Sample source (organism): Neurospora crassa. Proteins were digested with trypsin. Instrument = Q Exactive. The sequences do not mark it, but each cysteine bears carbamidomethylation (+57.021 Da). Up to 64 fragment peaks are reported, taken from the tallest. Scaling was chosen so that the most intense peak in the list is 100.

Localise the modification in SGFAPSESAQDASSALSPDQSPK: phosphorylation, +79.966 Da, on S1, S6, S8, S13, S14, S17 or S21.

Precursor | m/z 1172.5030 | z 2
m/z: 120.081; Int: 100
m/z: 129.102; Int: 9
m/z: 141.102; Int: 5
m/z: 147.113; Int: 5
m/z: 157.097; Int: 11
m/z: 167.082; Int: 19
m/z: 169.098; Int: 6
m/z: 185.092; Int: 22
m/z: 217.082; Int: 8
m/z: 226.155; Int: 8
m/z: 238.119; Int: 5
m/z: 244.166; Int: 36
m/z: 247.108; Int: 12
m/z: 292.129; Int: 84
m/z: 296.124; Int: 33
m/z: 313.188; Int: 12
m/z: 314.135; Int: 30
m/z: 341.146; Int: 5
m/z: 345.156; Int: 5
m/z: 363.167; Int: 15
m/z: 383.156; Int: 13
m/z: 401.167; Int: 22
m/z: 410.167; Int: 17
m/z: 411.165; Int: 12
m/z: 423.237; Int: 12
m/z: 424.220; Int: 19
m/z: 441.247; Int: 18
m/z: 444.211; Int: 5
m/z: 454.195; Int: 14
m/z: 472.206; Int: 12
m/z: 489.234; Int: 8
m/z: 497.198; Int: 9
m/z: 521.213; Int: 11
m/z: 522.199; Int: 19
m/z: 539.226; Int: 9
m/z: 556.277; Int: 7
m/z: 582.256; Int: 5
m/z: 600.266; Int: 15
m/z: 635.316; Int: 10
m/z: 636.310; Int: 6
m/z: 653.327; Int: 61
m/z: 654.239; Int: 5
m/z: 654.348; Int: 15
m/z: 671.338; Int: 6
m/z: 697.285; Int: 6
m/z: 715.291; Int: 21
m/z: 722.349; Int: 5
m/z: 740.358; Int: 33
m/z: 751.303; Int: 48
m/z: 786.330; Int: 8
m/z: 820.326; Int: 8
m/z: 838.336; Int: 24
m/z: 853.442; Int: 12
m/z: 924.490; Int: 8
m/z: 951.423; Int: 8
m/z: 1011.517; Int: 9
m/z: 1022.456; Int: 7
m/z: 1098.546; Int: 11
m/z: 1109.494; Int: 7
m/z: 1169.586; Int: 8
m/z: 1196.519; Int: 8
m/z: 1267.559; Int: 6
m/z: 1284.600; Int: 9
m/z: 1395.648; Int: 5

Take y3 at 411.165, y4 at 539.226 and y6 at 751.303: this evidence fits S21 and not S17. With the modification on S21 there is a fit to y3 at 411.165, y6 at 751.303 and y7 at 838.336; with it on S14 there is not. Fits S21, not S13: y3 at 411.165, y6 at 751.303 and y7 at 838.336. So it is S21: SGFAPSESAQDASSALSPDQS[+79.9663]PK.

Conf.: 99%
Peak labels: 120.081 [imm F], 129.102 [y1-H2O], 141.102 [internal AP-CO], 147.113 [y1], 157.097 [internal PS-CO], 167.082 [internal PS-H2O], 169.098 [internal AP], 185.092 [internal PS], 217.082 [internal SE], 226.155 [y2-H2O], 244.166 [y2], 292.129 [b3], 296.124 [internal PSE-H2O], 313.188 [y3-H3PO4], 314.135 [internal PSE], 341.146 [internal PDQ], 345.156 [b4-H2O], 363.167 [b4], 401.167 [internal PSES], 411.165 [y3], 441.247 [y4-H3PO4], 472.206 [internal PSESA], 521.213 [y4-H2O], 522.199 [y4-NH3], 539.226 [y4], 556.277 [y5-H3PO4], 600.266 [internal PSESAQ], 653.327 [y6-H3PO4], 740.358 [y7-H3PO4], 751.303 [y6], 820.326 [y7-H2O], 838.336 [y7], 853.442 [y8-H3PO4], 951.423 [y8], 1011.517 [y10-H3PO4], 1022.456 [y9], 1098.546 [y11-H3PO4], 1109.494 [y10], 1169.586 [y12-H3PO4], 1196.519 [y11], 1267.559 [y12], 1284.600 [y13-H3PO4]